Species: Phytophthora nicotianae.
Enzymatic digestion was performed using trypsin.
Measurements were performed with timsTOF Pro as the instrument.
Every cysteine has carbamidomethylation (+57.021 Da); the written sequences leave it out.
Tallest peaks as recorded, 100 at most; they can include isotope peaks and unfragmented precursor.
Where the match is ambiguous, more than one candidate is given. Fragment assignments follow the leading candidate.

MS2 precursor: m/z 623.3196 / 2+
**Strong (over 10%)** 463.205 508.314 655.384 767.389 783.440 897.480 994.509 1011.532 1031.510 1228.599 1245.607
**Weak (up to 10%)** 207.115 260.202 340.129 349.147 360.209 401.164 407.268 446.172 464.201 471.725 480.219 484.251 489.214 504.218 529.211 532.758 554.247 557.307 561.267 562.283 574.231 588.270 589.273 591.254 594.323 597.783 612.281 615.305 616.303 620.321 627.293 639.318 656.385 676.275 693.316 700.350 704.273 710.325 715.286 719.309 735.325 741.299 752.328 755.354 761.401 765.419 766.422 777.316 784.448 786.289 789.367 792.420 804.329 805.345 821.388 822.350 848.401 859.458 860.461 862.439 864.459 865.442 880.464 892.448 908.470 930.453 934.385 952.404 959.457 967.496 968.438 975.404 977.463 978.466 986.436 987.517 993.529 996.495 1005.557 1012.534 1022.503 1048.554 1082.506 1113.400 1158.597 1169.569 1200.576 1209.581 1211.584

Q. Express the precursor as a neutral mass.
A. With 1.00728 as the proton mass, (m/z − 1.00728) × 2 = 1244.625 Da.

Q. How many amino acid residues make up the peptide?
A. It contains 10 residues.

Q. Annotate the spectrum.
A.
m/z 260.20: y2
m/z 407.27: y3
m/z 508.31: y4
m/z 655.38: y5
m/z 783.44: y6
m/z 897.48: y7
m/z 1011.53: y8
m/z 1158.60: y9
m/z 349.15: b3
m/z 591.25: b5
m/z 986.44: b8
m/z 765.42: y6-H2O
m/z 766.42: y6-NH3
m/z 880.46: y7-NH3
m/z 993.53: y8-H2O
m/z 994.51: y8-NH3
m/z 446.17: b4-NH3
m/z 574.23: b5-NH3
m/z 822.35: b7-NH3
m/z 968.44: b8-H2O
m/z 1082.51: b9-NH3
m/z 207.12: a2
m/z 504.22: int. FNNQ
m/z 656.39: y5 M+1
m/z 784.45: y6 M+1
m/z 1012.53: y8 M+1

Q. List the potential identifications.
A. SFNNQFTFLK, probability 99%

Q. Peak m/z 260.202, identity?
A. m/z 260.202 represents y2, namely the last 2 residues (LK), charge 1+.

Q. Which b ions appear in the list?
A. b3, b5 and b8.

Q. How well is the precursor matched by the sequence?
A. With a calculated m/z of 623.3168, the error comes to +4.6 ppm.